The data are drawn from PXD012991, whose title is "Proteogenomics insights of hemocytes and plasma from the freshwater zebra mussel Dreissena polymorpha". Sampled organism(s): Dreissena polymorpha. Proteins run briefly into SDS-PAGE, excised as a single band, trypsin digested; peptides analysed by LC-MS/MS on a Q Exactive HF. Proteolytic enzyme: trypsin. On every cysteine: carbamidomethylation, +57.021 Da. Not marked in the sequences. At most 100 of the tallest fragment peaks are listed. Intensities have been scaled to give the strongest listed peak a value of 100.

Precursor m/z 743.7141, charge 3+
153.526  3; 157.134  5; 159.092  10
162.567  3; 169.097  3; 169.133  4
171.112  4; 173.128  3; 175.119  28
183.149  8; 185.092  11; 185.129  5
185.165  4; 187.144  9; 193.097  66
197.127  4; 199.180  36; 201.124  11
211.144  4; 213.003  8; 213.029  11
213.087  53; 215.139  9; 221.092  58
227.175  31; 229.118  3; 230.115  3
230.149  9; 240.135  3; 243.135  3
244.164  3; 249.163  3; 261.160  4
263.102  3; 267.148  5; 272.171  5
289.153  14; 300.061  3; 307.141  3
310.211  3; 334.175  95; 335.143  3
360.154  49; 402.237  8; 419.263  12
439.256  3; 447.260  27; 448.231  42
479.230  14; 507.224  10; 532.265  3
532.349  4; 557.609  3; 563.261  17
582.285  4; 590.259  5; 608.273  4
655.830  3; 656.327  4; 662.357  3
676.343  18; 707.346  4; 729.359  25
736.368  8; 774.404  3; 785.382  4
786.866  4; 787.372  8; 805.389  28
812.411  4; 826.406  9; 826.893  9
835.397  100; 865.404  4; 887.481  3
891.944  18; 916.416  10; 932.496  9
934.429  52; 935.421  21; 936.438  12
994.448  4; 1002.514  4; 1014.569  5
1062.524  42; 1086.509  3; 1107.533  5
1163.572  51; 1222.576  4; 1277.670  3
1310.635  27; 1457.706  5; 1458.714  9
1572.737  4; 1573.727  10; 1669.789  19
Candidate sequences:
1. GYILIPDFFTKEELDLCR (prob. 99%)
Mods: only the fixed ones; Calculated mass: 2228.1187 Da; Precursor mass error: +0.8 ppm; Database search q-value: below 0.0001; Measured neutral mass: 2228.120 Da
Ions assigned: y1 (175.119) | internal IP-CO (183.149) | internal PD-CO (185.092) | a2 (193.097) | internal IL-CO (199.180) | internal LD-CO (201.124) | internal IP (211.144) | internal PD (213.087) | internal EL-CO (215.139) | b2 (221.092) | internal IL (227.175) | internal LD (229.118) | internal TK (230.149) | internal EL (243.135) | internal DF (263.102) | b3 (334.175) | internal PDF (360.154) | a4 (419.263) | internal LIPD (439.256) | b4 (447.260) | y3 (448.231) | internal PDFF (507.224) | y4 (563.261) | y9^2 (582.285) | internal PDFFT (608.273) | y10^2 (655.830) | y10^2 13C (656.327) | y5 (676.343) | y11^2 (729.359) | internal PDFFTK (736.368) | y12^2 (786.866) | y6-H2O (787.372) | y6 (805.389) | y13^2 (835.397) | y14^2 (891.944) | y7-H2O (916.416) | y7 (934.429) | y8 (1062.524) | y9 (1163.572) | y10 (1310.635) | y11 (1457.706) | y12 (1572.737) | y13 (1669.789)